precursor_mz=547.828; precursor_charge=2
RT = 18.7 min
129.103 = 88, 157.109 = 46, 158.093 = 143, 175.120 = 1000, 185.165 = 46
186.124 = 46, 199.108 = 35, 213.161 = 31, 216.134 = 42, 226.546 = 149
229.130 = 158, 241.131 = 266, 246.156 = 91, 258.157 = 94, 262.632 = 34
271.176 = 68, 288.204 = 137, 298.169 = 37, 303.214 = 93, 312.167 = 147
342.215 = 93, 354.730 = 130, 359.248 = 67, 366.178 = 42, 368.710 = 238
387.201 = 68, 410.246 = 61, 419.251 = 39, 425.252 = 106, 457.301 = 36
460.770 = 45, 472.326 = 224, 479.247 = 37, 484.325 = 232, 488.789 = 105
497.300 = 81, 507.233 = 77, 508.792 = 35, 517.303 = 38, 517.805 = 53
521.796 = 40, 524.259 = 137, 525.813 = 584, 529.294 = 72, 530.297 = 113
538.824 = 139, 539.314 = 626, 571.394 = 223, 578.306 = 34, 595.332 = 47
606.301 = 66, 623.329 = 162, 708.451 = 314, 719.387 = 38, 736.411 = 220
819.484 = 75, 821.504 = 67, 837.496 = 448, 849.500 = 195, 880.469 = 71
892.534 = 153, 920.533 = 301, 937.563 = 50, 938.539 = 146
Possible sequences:
  TREHVLLAR [99%]
Mods: none
Molecular formula: C47H83N17O13
Calculated monoisotopic mass: 1093.6356 Da
Intensity explained: 74%
Backbone bonds with an ion: 8 of 8
Protein match: Elongation factor Tu (tuf, H9UD99)
Protein's organism: Fervidobacterium pennivorans
Observed mass: 1093.641 Da
Termini: one end was not made by the enzyme
Order taken from the database: none
Peak assignments: y(1)-H2O 157.109, y(1)-NH3 158.093, y(1) 175.120, int VL-CO 185.165, int VL 213.161, y(2)-NH3 229.130, b(2)-NH3 241.131, y(2) 246.156, b(2) 258.157, b(4)++ 262.632, b(5)++ 312.167, y(3)-NH3 342.215, y(6)++ 354.730, int EHV 366.178, b(6)++ 368.710, b(3) 387.201, y(7)-H2O++ 410.246, y(7)++ 419.251, b(7)++ 425.252, b(8)++ 460.770, y(4) 472.326, y(8)-NH3++ 488.789, y(8)++ 497.300, b(4)-NH3 507.233, b(4) 524.259, prec-H2O++ 538.824, prec-NH3++ 539.314, y(5) 571.394, a(5) 595.332, b(5)-NH3 606.301, b(5) 623.329, y(6) 708.451, b(6)-NH3 719.387, b(6) 736.411, y(7)-H2O 819.484, a(7) 821.504, y(7) 837.496, b(7) 849.500, a(8) 892.534, b(8) 920.533

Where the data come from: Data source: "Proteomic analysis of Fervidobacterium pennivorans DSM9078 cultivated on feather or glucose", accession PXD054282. Material from Fervidobacterium pennivorans DSM 9078 was analysed. Conditions of this sample: strain: DSM 9078; genome: CP003260. The proteins underwent trypsin digestion. Instrument of acquisition: Orbitrap Exploris 480.